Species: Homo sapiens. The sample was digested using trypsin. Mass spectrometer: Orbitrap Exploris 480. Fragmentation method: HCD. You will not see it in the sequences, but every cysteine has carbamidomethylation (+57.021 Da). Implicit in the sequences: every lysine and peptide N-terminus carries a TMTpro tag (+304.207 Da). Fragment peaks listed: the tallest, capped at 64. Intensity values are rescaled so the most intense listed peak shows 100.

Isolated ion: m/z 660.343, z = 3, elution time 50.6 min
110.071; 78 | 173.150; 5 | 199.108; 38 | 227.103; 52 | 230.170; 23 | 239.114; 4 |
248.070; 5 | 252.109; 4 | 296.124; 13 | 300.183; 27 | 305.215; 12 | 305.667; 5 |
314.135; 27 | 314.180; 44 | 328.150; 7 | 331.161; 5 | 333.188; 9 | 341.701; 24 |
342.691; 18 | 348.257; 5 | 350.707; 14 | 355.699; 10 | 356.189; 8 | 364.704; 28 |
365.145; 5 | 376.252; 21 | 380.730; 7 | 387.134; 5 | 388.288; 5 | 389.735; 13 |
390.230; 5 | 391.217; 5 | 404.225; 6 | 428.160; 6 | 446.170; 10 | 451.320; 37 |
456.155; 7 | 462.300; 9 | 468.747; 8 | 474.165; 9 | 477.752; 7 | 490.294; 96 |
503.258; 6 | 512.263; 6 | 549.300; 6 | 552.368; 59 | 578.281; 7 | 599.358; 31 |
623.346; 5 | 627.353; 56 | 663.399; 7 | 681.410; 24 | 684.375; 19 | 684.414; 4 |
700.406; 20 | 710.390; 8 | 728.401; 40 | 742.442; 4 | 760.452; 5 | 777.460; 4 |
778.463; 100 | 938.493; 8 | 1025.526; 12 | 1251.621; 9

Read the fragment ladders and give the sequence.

Given a precursor m/z of 660.343 and a charge of 3+, the neutral mass equals 1978.007 Da.

The y ions, taken from the C-terminus, build up from water plus a proton (19.018):
y1 451.320: +432.302 = K(+304.21)
y2 552.368: +101.048 = T
y3 681.410: +129.042 = E
y4 778.463: +97.053 = P
y5 938.493: +160.030 = C(+57.02)
y6 1025.526: +87.033 = S
y8 1251.621: +226.095 = possibly E + P (order not shown)
Last y ion to whole peptide (MH+): 727.39 = unidentified residues

With a proton (1.007) as the starting point, the b ladder from the N-terminus reads:
b1 376.252: +375.245 = A with the terminal +304.21
b2 490.294: +114.042 = N
b3 627.353: +137.059 = H
b4 728.401: +101.048 = T

Reading, N- to C-terminus: ANHT[226.095]SCPETK (unresolved stretches are given as masses).

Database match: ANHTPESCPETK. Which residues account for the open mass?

226.095 = PE (calculated 226.095)
Calculated mass 1978.008 Da; observed 1978.007 Da.

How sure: 0.99
Peak identities: [(110.071, "Imm-H"), (199.108, "TP internal"), (227.103, "PE internal"), (239.114, "HT internal"), (248.070, "SC internal"), (252.109, "NH internal"), (296.124, "PES-H2O internal"), (305.215, "intact tag"), (305.667, "b3-NH3^2"), (314.135, "PES internal"), (314.180, "b3^2"), (328.150, "TPE internal"), (348.257, "a1"), (355.699, "b4-H2O^2"), (356.189, "b4-NH3^2"), (364.704, "b4^2"), (376.252, "b1"), (380.730, "y4-H2O^2"), (387.134, "CPE internal"), (389.735, "y4^2"), (404.225, "b5-H2O^2"), (451.320, "y1"), (462.300, "a2"), (468.747, "b6-H2O^2"), (474.165, "PESC internal"), (477.752, "b6^2"), (490.294, "b2"), (512.263, "b7-H2O^2"), (552.368, "y2"), (599.358, "a3"), (627.353, "b3"), (663.399, "y3-H2O"), (681.410, "y3"), (700.406, "a4"), (710.390, "b4-H2O"), (728.401, "b4"), (760.452, "y4-H2O"), (778.463, "y4"), (938.493, "y5"), (1025.526, "y6"), (1251.621, "y8")]